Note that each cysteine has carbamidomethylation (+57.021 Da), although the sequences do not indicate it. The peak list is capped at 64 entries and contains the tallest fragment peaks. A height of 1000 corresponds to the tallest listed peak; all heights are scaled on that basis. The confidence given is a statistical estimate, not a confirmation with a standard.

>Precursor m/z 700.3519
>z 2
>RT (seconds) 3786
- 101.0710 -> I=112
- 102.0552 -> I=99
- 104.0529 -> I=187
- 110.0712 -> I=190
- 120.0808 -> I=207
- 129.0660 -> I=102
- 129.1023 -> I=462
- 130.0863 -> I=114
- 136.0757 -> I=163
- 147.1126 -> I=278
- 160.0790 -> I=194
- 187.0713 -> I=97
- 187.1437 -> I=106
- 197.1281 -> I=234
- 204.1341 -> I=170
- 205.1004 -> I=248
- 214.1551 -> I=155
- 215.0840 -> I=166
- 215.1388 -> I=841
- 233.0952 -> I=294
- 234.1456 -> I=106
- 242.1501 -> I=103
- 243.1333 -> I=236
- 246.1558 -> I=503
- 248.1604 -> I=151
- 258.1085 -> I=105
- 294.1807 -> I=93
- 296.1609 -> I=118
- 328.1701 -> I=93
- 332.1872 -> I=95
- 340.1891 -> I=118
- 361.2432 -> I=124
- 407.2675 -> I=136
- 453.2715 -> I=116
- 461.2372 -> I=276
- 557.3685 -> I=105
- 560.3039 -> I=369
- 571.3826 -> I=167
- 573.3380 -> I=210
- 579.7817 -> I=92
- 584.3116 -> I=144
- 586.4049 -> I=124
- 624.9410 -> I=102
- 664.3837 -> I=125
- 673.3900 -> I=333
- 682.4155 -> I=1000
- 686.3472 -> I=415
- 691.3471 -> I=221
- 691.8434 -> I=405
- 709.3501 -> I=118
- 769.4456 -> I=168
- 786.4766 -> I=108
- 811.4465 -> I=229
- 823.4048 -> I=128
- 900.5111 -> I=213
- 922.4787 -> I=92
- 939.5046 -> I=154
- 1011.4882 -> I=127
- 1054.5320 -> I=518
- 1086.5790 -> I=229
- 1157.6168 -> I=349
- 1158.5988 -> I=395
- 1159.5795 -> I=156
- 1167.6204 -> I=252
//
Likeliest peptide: MTIDQFNFAGKK, 0.90
Mods: none | Error: -5.2 ppm | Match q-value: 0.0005 | From protein: Phosphoglycerate kinase (pgk, A0A412Y6J1) | Organism: Bacteroides intestinalis | Order taken from the database: M1-T2, N7-K11
Assignments: imm. Q (101.0710) | imm. M (104.0529) | imm. F (120.0808) | y(1)-H2O (129.1023) | y(1)-NH3 (130.0863) | y(1) (147.1126) | a(2) (205.1004) | b(2)-H2O (215.0840) | b(2) (233.0952) | b(3)-H2O (328.1701) | y(10)^2 (584.3116) | y(6) (664.3837) | prec-H2O^2 (691.3471) | prec-NH3^2 (691.8434) | y(7) (811.4465) | y(8)-NH3 (922.4787) | y(8) (939.5046) | y(9) (1054.5320) | y(10) (1167.6204)

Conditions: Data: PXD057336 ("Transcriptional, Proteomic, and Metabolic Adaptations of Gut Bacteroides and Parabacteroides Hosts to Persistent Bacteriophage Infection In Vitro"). Cleaved with trypsin. Setup: Orbitrap Exploris 480, HCD.